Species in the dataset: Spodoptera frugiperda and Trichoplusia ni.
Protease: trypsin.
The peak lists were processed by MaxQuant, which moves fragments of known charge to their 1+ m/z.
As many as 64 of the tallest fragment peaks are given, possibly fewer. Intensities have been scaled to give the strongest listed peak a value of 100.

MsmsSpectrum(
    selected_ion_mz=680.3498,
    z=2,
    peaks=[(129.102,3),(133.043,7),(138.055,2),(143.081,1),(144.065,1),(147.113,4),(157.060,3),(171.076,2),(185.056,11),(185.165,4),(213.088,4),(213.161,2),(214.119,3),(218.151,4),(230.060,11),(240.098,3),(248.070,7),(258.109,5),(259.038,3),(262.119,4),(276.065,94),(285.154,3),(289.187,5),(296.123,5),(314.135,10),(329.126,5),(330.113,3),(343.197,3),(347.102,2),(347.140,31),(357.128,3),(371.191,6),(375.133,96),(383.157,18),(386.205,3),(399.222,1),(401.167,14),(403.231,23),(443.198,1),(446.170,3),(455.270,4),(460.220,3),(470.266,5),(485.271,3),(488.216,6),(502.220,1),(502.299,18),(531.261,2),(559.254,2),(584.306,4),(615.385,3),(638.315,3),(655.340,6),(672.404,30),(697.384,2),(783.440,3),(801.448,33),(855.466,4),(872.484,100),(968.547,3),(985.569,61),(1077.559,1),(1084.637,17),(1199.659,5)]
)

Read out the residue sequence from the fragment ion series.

The precursor sits at m/z 680.3498 with charge 2+, so the neutral mass is 1358.685 Da.

y series | from C-terminus | start H2O + H+ (19.018):
y1 147.113: +128.095 = K
y2 218.151: +71.038 = A
y3 289.187: +71.036 = A
y4 403.231: +114.044 = N
y5 502.299: +99.068 = V
y6 615.385: +113.086 = L/I
y7 672.404: +57.019 = G
y8 801.448: +129.044 = E
y9 872.484: +71.036 = A
y10 985.569: +113.085 = L/I
y11 1084.637: +99.068 = V
y12 1199.659: +115.022 = D
The gap from the last y ion to the whole peptide (MH+) is 160.03, which corresponds to C(+57.02)

b series from the N-terminal end, starting value H+ (1.007):
b2 276.065: +275.058 = possibly C(+57.02) + D (order not shown)
b3 375.133: +99.068 = V
b4 488.216: +113.083 = L/I
b5 559.254: +71.038 = A

The peptide that matches is C(cam)DVIAEGIVNAAK, with a calculated mass of 1358.686 Da. The mass differences alone cannot distinguish L from I.

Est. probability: 0.99
Annotation:
| m/z | ion |
|---|---|
| 872.484 | y9 |
| 375.133 | b3 |
| 276.065 | b2 |
| 985.569 | y10 |
| 801.448 | y8 |
| 347.140 | a3 |
| 672.404 | y7 |
| 403.231 | y4 |
| 502.299 | y5 |
| 1084.637 | y11 |
| 133.043 | a1 |
| 248.070 | a2 |
| 488.216 | b4 |
| 371.191 | int. IAEG |
| 289.187 | y3 |
| 258.109 | int. AEG |
| 1199.659 | y12 |
| 218.151 | y2 |
| 185.165 | int. VI-CO |
| 147.113 | y1 |
| 386.205 | y4-NH3 |
| 460.220 | a4 |
| 783.440 | y8-H2O |
| 615.385 | y6 |
| 240.098 | int. AEG-H2O |
| 129.102 | y1-H2O |
| 968.547 | y10-NH3 |
| 214.119 | int. VN |
| 285.154 | int. VNA |
| 485.271 | y5-NH3 |
| 531.261 | a5 |
| 559.254 | b5 |
| 213.161 | int. VI |
| 399.222 | int. DVIA |
| 143.081 | int. AA |